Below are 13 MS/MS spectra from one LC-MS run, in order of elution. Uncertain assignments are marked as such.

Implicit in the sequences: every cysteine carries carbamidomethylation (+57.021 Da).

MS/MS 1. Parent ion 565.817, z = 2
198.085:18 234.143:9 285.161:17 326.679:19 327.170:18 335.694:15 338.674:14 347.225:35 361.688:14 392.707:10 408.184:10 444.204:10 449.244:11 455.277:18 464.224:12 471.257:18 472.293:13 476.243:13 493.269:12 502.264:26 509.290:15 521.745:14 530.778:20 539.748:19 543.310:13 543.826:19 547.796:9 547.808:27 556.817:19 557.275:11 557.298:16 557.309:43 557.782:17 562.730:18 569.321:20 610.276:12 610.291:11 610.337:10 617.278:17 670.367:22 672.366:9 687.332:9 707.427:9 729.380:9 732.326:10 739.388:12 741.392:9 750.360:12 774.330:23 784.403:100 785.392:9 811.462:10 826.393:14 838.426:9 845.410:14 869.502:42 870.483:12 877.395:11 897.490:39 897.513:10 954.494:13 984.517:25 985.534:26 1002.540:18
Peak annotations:
234.143: y(2)
285.161: b(5)++
326.679: b(6)-H2O++
327.170: b(6)-NH3++
347.225: y(3)
392.707: b(7)++
449.244: b(8)++
455.277: b(4)
556.817: p-H2O++
557.309: p-NH3++
569.321: b(5)
670.367: b(6)
729.380: y(7)-H2O
784.403: b(7)
897.490: b(8)
984.517: b(9)
Shortlist: {"RINANTNLSK": "probable"}

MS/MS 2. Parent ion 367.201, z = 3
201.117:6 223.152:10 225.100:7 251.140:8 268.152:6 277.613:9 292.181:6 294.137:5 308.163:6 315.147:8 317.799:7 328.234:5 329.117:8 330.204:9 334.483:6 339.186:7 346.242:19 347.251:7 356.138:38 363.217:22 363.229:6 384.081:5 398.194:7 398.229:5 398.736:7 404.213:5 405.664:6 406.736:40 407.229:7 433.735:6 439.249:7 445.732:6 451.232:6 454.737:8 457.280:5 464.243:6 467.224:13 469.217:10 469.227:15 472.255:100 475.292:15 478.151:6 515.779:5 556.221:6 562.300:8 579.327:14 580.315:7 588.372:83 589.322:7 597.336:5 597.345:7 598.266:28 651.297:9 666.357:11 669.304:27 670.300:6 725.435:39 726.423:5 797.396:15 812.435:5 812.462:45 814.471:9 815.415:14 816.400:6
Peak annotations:
225.100: internal SH
328.234: y(3)-H2O
346.242: y(3)
356.138: internal MSH
363.217: y(6)++
398.229: y(7)-NH3++
406.736: y(7)++
451.232: internal HIEA
457.280: y(4)-H2O
467.224: internal SHIE
472.255: y(8)++
475.292: y(4)
588.372: y(5)
725.435: y(6)
812.462: y(7)
Shortlist: {"GVMSHIEAKK": "secure"}

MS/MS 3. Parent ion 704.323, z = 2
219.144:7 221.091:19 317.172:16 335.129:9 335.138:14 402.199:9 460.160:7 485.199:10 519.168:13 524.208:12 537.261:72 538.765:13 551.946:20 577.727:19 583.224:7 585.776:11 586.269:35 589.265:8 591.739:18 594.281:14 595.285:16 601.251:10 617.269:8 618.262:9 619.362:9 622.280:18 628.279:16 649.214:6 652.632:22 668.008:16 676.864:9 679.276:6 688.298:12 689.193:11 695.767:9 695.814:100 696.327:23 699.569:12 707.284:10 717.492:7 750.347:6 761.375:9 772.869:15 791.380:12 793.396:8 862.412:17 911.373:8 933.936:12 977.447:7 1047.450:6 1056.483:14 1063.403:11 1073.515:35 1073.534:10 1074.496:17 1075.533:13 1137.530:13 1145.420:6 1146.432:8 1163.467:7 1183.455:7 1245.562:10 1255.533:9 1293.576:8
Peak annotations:
221.091: b(2)
335.138: b(3)
485.199: internal PNASD
537.261: y(10)++
585.776: y(11)-NH3++
594.281: y(11)++
617.269: b(6)
695.814: p-NH3++
791.380: y(7)
862.412: y(8)
1056.483: y(10)-NH3
1063.403: b(10)
1073.515: y(10)
Shortlist: {"YGNPNASDEDVVK": "probable"}

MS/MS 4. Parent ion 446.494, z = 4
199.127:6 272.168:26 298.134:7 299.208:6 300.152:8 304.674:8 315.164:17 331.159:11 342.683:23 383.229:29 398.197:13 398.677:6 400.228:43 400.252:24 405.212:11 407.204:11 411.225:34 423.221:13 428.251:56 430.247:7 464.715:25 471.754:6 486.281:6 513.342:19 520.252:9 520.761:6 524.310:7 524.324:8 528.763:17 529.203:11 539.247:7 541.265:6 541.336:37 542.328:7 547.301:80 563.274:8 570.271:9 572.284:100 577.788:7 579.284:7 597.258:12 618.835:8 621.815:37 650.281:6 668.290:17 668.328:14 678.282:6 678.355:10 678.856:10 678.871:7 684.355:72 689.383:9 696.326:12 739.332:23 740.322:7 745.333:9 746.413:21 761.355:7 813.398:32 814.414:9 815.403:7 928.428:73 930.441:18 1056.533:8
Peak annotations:
272.168: y(2)
315.164: b(3)
331.159: internal SKD
342.683: y(5)++
398.197: y(6)-H2O++
400.228: y(3)
407.204: y(6)++
411.225: b(4)-NH3
428.251: b(4)
464.715: y(7)++
513.342: a(5)
520.252: y(8)-NH3++
524.310: b(5)-NH3
528.763: y(8)++
529.203: internal DEHF
541.336: b(5)
547.301: y(4)
563.274: y(9)-H2O++
572.284: y(9)++
618.835: b(11)++
621.815: y(10)++
678.355: y(11)++
678.856: y(11)++ iso1
684.355: y(5)
813.398: y(6)
928.428: y(7)
1056.533: y(8)
Shortlist: {"KGEIIVSKDEHFQPR": "secure"}

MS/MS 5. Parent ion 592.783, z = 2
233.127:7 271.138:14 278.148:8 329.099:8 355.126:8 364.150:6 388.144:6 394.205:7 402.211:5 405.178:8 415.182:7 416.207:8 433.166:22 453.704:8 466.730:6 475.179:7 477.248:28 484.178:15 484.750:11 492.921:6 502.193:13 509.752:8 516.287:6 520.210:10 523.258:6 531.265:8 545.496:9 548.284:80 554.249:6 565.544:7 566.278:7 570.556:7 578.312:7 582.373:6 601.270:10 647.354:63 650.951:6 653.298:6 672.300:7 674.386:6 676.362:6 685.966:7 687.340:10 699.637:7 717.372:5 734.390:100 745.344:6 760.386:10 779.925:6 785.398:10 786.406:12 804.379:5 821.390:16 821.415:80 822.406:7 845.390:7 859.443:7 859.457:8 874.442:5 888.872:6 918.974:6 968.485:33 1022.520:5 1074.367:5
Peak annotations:
271.138: internal AAQ
278.148: y(2)
364.150: b(3)
402.211: y(8)-H2O++
433.166: b(4)-H2O
477.248: y(4)
484.750: y(9)++
520.210: b(5)-H2O
531.265: y(5)-NH3
548.284: y(5)
647.354: y(6)
734.390: y(7)
821.415: y(8)
968.485: y(9)
Shortlist: {"ESFSSVAAQMK": "secure"}

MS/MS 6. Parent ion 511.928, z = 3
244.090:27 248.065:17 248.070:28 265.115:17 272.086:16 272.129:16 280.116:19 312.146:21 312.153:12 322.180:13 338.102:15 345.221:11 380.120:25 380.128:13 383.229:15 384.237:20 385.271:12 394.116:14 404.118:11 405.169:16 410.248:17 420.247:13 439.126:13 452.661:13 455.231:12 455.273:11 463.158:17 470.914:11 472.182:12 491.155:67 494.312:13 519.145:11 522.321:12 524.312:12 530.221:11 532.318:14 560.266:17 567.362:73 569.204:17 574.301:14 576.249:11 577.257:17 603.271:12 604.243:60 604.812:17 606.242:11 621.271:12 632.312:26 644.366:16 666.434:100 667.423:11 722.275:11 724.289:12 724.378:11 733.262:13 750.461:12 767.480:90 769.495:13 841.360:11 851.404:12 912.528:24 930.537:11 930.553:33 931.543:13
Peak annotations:
248.070: b(2)
384.237: y(7)++
463.158: a(4)
491.155: b(4)
522.321: y(9)++
567.362: y(5)
576.249: a(5)
604.243: b(5)
666.434: y(6)
750.461: y(7)-NH3
767.480: y(7)
912.528: y(8)-H2O
930.537: y(8)
931.543: y(8) iso1
Shortlist: {"SCDQIYTVIAHVK": "secure"}

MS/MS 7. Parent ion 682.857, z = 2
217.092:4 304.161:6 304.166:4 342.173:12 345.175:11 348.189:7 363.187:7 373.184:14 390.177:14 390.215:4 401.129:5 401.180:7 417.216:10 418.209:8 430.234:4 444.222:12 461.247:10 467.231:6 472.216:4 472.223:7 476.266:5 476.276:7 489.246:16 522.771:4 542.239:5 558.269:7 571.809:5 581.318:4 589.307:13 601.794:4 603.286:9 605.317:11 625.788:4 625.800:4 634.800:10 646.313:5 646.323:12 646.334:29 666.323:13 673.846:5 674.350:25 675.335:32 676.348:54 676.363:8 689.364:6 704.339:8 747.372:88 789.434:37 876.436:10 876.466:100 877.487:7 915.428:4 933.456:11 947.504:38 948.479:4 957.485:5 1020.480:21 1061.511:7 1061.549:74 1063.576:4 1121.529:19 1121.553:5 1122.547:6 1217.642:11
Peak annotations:
304.166: b(3)
345.175: y(3)-H2O
363.187: y(3)
390.215: a(4)
401.180: b(4)-NH3
418.209: b(4)
472.216: b(5)-NH3
476.276: y(4)
489.246: b(5)
522.771: y(10)-NH3++
558.269: b(6)-H2O
571.809: y(11)-H2O++
605.317: y(5)
673.846: p-H2O++
674.350: p-NH3++
676.348: y(6)
689.364: b(7)
789.434: y(7)
876.466: y(8)
947.504: y(9)
1061.549: y(10)
1217.642: y(12)
Shortlist: {"FGVNASIAEIESK": "secure"}

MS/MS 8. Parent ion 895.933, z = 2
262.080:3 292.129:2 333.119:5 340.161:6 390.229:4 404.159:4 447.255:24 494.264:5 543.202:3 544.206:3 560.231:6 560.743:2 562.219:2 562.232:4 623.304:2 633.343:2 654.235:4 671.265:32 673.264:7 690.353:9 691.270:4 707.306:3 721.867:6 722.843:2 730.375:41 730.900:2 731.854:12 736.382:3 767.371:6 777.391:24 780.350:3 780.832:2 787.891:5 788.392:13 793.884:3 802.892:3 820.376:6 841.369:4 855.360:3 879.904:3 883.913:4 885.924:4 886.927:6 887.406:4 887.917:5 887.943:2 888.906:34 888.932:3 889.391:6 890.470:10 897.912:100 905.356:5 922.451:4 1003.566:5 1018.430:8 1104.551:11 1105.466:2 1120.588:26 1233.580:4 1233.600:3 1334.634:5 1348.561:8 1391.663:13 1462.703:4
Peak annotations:
340.161: internal PNQ
494.264: y(4)
543.202: b(5)
623.304: y(5)
654.235: b(6)-NH3
671.265: b(6)
721.867: y(13)-NH3++
730.375: y(13)++
736.382: y(6)
787.891: y(14)++
855.360: b(8)
886.927: p-H2O++
887.406: p-NH3++
1120.588: y(10)
Shortlist: {"DTDPNQPSSIIEFAEK": "secure"}

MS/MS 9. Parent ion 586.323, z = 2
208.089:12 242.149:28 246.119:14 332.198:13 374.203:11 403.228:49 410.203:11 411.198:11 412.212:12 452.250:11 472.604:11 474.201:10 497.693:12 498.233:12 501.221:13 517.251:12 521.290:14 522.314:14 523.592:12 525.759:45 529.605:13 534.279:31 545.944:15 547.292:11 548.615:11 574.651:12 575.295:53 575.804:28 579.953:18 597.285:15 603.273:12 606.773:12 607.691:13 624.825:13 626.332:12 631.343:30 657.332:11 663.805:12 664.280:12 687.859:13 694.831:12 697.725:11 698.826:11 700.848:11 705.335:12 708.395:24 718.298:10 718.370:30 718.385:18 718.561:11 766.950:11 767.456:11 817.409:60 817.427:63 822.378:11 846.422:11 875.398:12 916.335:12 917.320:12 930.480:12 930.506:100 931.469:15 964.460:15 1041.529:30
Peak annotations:
242.149: b(2)
332.198: y(3)
403.228: y(4)
631.343: y(6)
817.427: y(7)
930.506: y(8)
1041.529: y(9)-NH3
Shortlist: {"LQIWDLAGQK": "secure"}

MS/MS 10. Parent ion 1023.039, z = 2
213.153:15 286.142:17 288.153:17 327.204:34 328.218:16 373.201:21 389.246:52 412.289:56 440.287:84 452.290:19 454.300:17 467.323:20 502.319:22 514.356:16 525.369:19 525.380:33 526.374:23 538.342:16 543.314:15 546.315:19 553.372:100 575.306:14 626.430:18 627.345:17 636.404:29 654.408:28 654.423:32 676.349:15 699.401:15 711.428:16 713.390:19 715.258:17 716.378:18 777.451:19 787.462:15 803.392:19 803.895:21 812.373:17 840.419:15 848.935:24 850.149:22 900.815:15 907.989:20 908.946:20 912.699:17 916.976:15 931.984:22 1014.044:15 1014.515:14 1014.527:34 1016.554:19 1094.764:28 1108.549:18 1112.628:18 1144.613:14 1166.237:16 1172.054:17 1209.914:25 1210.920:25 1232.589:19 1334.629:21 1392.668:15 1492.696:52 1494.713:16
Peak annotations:
286.142: internal EGV
327.204: b(3)
389.246: y(3)
412.289: a(4)
440.287: b(4)
502.319: y(4)
553.372: b(5)
636.404: b(6)-H2O
654.423: b(6)
711.428: b(7)
787.462: y(7)
803.392: y(15)++
803.895: y(15)++ iso1
916.976: y(17)++
1014.044: p-H2O++
1014.515: y(9)-NH3
1014.527: b(10)
1334.629: y(12)
1492.696: y(14)
Shortlist: {"IVNIITGTDSEDEGVLELK": "secure"}

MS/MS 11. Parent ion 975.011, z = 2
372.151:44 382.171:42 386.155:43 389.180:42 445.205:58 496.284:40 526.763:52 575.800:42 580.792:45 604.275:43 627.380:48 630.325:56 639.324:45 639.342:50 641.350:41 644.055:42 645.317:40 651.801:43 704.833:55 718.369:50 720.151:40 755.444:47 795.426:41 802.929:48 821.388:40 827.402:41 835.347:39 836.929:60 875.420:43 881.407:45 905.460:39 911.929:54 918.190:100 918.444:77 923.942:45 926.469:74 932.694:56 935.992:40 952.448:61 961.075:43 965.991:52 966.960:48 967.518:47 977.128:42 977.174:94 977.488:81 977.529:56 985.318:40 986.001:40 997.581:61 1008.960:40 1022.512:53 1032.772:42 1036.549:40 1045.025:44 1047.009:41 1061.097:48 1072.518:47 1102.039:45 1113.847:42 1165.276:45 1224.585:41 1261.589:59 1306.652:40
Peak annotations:
445.205: b(4)-H2O
627.380: y(6)
755.444: y(7)
881.407: b(8)
952.448: b(9)
965.991: p-H2O++
997.581: y(9)
Shortlist: {"FDVTASLM(ox)AEIQQAPALK": "uncertain"}

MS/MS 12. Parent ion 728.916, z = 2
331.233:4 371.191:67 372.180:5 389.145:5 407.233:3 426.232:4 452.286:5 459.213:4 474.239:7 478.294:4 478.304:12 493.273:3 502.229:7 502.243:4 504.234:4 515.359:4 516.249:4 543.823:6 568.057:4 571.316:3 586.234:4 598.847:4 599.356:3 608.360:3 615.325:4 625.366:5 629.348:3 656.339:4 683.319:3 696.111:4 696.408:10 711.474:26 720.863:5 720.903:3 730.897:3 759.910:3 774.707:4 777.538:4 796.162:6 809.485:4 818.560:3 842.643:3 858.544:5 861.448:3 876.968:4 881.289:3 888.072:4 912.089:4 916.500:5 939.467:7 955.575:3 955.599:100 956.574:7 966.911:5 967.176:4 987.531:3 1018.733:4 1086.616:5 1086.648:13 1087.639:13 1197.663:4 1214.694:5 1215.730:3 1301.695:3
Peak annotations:
331.233: y(3)
371.191: b(3)
452.286: internal PVIAA
474.239: a(4)
478.304: y(9)++
502.229: b(4)
515.359: y(5)
543.823: y(10)++
625.366: internal PFPVIA
711.474: y(7)
858.544: y(8)
955.599: y(9)
1086.648: y(10)
1197.663: y(11)-NH3
1214.694: y(11)
Shortlist: {"LEQMPFPVIAAIK": "secure"}

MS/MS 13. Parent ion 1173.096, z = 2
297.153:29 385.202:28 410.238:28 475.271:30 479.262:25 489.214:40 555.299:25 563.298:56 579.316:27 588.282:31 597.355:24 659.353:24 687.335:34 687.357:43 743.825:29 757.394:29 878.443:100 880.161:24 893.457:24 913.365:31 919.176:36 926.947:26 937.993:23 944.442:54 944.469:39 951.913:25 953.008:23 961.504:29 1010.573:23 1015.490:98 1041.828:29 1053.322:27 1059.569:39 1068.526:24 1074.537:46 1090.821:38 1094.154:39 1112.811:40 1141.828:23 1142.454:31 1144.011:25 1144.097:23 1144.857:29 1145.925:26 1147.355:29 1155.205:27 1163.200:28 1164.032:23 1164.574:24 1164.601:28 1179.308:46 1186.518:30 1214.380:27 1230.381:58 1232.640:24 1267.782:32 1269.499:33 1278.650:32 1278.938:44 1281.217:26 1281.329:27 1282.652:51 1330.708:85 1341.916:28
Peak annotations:
410.238: b(5)-H2O
563.298: y(5)
588.282: b(6)
659.353: a(7)
687.357: b(7)
878.443: y(8)
1015.490: b(11)
1330.708: y(12)
Shortlist: {"IVGASCVGEAAPELISEVSVAMR": "probable"}

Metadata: Sampled organism(s): Candidatus Lokiarchaeum ossiferum. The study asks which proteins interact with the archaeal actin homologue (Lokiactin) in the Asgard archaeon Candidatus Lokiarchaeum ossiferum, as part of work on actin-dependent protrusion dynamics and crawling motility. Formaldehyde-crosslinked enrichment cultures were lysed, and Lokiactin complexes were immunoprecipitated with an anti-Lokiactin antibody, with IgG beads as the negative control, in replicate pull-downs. Conditions of this sample: material: formaldehyde-crosslinked cell lysate; treatment: anti-Lokiactin antibody pull-down; extract: immunoprecipitation, on-bead digest. Protease used: trypsin. Acquisition was done on timsTOF HT.